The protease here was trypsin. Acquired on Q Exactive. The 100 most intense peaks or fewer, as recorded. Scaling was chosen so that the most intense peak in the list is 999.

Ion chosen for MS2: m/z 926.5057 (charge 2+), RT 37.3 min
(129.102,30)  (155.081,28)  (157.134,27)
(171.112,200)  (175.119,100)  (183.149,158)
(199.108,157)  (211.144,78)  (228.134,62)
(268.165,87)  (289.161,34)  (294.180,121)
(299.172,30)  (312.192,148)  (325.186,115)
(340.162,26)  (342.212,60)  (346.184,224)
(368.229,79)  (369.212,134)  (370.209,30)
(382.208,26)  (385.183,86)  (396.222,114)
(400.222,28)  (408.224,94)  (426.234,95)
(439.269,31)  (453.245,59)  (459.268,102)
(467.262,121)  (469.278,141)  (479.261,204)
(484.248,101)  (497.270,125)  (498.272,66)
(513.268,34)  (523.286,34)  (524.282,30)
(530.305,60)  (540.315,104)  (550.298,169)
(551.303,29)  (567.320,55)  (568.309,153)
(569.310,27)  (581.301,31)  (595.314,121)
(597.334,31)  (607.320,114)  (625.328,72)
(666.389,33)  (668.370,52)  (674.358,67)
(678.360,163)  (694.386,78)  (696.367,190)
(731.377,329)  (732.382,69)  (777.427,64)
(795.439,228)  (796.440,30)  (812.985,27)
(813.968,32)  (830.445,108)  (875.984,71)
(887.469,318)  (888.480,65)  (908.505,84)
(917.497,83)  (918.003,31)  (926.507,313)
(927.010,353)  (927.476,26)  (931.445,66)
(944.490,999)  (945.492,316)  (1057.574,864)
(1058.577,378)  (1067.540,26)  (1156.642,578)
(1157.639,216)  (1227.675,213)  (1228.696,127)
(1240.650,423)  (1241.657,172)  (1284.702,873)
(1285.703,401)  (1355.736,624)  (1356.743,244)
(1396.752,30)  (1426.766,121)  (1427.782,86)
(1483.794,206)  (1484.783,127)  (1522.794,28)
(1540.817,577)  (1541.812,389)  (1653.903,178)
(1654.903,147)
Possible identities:
1. TPIGGAAGAVIGGVGGSAIGGGR (prob. 0.99)
Formula: C78H134N26O26 | Theoretical neutral mass: 1850.9963 Da | Error: +0.3 ppm | Bonds covered: 20 of 22 | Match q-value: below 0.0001 | Precursor neutral mass: 1850.997 Da
Annotation: 175.119 = y1 | 289.161 = y3 | 346.184 = y4 | 459.268 = y5 | 530.305 = y6 | 674.358 = y8 | 731.377 = y9 | 830.445 = y10 | 887.469 = y11 | 944.490 = y12 | 1057.574 = y13 | 1156.642 = y14 | 1227.675 = y15 | 1284.702 = y16 | 1355.736 = y17 | 1426.766 = y18 | 1483.794 = y19 | 1540.817 = y20 | 1653.903 = y21 | 875.984 = y22^2 | 199.108 = b2 | 312.192 = b3 | 369.212 = b4 | 426.234 = b5 | 497.270 = b6 | 568.309 = b7 | 625.328 = b8 | 696.367 = b9 | 795.439 = b10 | 1522.794 = y20-18 | 294.180 = b3-18 | 408.224 = b5-18 | 479.261 = b6-18 | 550.298 = b7-18 | 607.320 = b8-18 | 777.427 = b10-18 | 171.112 = a2 | 469.278 = a6 | 540.315 = a7 | 597.334 = a8 | 668.370 = a9 | 917.497 = precursor-18^2 | 926.507 = precursor^2 | 183.149 = PI-28 internal | 211.144 = PI internal | 228.134 = IGG internal | 268.165 = PIG internal | 299.172 = IGGA internal | 325.186 = PIGG internal | 396.222 = PIGGA internal | 467.262 = PIGGAA internal | 498.272 = b6+i | 551.303 = b7-18+i | 569.310 = b7+i | 732.382 = y9+i | 796.440 = b10+i | 888.480 = y11+i | 918.003 = precursor-18^2+i | 927.010 = precursor^2+i | 945.492 = y12+i | 1058.577 = y13+i | 1157.639 = y14+i | 1285.703 = y16+i | 1356.743 = y17+i | 1541.812 = y20+i | 1654.903 = y21+i